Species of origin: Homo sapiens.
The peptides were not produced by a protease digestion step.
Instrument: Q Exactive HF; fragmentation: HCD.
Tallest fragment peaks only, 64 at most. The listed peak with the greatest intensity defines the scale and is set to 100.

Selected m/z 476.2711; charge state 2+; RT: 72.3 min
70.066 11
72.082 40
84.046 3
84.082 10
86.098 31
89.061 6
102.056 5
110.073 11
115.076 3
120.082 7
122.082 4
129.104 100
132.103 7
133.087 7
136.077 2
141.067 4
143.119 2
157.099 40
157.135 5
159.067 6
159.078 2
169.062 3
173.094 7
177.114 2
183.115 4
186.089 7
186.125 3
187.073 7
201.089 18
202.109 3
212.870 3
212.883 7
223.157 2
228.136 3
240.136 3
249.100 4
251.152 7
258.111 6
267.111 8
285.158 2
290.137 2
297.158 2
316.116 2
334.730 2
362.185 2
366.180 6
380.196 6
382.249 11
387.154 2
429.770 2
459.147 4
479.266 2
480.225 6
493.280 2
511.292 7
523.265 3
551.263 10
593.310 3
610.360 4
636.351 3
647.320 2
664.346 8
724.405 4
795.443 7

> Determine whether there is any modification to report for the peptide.
Negative.

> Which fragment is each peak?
{"imm(V)": 72.082, "imm(E-H2O)": 84.046, "imm(L/I)": 86.098, "imm(E)": 102.056, "imm(H)": 110.073, "a2": 129.104, "y1": 132.103, "b2": 157.099, "int AN": 186.089, "int HI-CO": 223.157, "b3": 228.136, "int EH-H2O": 249.100, "int HI": 251.152, "int EH": 267.111, "int VAN": 285.158, "int EHI-H2O": 362.185, "int VEH": 366.180, "int EHI": 380.196, "y3": 382.249, "int VEHI": 479.266, "int NVEH": 480.225, "y4-H2O": 493.280, "y4": 511.292, "y5": 610.360, "y6": 724.405, "y7": 795.443}

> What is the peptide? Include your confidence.
GVANVEHIL (prob. 0.99)

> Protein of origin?
Cytosolic 5'-nucleotidase 3A (NT5C3A, Q9H0P0), residues 287 to 295.